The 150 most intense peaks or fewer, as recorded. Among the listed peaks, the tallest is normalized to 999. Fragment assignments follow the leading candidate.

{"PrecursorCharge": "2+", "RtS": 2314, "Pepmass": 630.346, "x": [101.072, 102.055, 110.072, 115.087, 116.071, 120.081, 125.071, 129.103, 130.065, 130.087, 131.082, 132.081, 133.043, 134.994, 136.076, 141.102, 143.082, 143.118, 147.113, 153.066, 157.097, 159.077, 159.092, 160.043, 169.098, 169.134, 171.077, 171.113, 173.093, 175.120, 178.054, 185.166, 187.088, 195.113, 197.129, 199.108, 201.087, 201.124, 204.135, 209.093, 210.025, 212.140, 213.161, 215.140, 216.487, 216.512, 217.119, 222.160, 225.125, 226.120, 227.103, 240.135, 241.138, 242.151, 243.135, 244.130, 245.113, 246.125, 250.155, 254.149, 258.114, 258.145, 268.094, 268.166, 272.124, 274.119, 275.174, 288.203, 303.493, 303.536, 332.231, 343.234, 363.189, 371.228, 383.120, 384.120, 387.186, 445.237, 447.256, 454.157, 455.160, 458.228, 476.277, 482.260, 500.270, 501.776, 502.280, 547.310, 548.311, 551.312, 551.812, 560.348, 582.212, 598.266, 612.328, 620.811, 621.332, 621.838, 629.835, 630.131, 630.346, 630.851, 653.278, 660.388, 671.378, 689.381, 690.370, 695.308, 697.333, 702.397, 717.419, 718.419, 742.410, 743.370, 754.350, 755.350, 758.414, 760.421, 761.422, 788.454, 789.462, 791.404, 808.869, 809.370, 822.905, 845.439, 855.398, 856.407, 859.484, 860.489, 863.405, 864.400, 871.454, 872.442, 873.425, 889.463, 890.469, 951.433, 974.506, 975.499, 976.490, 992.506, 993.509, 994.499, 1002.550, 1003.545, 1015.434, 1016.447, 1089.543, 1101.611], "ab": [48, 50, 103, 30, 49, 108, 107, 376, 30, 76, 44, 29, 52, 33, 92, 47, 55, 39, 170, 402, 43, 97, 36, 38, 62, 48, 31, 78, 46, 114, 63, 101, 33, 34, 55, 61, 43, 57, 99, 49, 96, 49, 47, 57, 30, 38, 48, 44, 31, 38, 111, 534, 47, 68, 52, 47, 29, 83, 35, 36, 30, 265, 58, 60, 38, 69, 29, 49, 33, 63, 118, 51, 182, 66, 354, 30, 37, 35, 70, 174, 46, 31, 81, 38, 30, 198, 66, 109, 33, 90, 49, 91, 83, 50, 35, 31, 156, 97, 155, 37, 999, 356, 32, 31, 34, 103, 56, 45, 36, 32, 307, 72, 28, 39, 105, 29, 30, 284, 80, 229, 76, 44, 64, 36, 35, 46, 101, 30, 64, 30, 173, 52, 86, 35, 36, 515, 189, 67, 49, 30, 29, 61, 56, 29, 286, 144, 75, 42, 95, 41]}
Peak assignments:
m/z 630.346: precursor^2
m/z 240.135: b(3)-H2O
m/z 889.463: y(8)
m/z 129.103: y(1)-H2O
m/z 630.851: precursor^2+i
m/z 1002.550: y(9)
m/z 760.421: y(7)
m/z 258.145: b(3)
m/z 501.776: y(9)^2
m/z 890.469: y(8)+i
m/z 147.113: y(1)
m/z 621.332: precursor-H2O^2
m/z 1003.545: y(9)+i
m/z 332.231: y(3)
m/z 689.381: y(6)
m/z 204.135: y(2)
m/z 159.077: b(2)
m/z 621.838: precursor-H2O^2+i
m/z 560.348: y(5)
m/z 551.312: y(10)^2
m/z 871.454: y(8)-H2O
m/z 761.422: y(7)+i
m/z 130.087: y(1)-NH3
m/z 447.256: y(4)
m/z 502.280: y(9)^2+i
m/z 371.228: b(4)
m/z 343.234: a(4)
m/z 102.055: Imm-E
m/z 551.812: y(10)^2+i
m/z 241.138: b(3)-H2O+i
m/z 131.082: a(2)
m/z 1101.611: y(10)
m/z 482.260: b(5)-H2O
m/z 872.442: y(8)-NH3
m/z 445.237: y(8)^2
m/z 671.378: y(6)-H2O
m/z 500.270: b(5)
m/z 742.410: y(7)-H2O
Possible sequences: {"GTVIEAELDKGK": "near certain"}
Molecular formula: C54H94N14O20
Monoisotopic mass: 1258.6769 Da
Matched intensity: 45%
Bonds covered: 10 of 11
Order not shown by the fragments: G1-T2

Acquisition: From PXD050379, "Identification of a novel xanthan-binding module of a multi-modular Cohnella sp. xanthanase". The sample material stems from Cohnella sp. Protease for the digest: trypsin. The spectra come from Q Exactive HF, and fragmentation was by HCD.